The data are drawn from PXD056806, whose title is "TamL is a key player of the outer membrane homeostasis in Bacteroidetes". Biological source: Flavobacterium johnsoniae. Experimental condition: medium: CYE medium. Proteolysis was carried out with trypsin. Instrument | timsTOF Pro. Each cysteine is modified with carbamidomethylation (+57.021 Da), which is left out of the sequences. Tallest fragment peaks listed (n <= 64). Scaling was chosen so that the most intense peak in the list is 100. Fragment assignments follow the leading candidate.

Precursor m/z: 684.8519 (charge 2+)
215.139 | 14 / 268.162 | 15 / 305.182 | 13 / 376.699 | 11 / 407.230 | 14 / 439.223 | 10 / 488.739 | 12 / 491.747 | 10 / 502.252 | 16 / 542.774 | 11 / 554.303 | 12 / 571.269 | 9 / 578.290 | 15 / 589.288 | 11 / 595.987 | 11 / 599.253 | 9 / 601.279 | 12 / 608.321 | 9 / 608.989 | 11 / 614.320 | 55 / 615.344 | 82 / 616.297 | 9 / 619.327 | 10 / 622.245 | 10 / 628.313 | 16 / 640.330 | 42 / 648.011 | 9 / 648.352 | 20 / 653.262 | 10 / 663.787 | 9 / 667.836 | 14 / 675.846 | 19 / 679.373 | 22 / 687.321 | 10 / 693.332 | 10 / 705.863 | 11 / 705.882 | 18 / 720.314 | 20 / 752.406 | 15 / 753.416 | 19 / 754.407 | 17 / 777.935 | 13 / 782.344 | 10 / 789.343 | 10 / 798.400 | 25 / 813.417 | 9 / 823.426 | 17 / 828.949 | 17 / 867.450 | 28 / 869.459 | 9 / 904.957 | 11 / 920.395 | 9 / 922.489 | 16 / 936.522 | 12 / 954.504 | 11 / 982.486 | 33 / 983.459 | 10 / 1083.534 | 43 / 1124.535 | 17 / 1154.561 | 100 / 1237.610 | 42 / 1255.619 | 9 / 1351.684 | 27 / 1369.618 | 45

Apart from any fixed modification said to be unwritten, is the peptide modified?
No, there is none to report.

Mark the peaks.
305.182	y3
640.330	y6
753.416	y7
982.486	y9
491.747	y9 2+
1083.534	y10
1154.561	y11
1255.619	y12
628.313	y12 2+
215.139	b2
502.252	b5
616.297	b6
1237.610	y12-H2O
798.400	b8-H2O
675.846	p-H2O 2+

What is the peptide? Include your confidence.
LTATDNLSFTASK
Reliability: 99%
Likely interfering peptide: IVGETGGKDFIIAHPSANVK [z=3] - b7 614.320, y6 615.344, y7 752.406, y9 936.522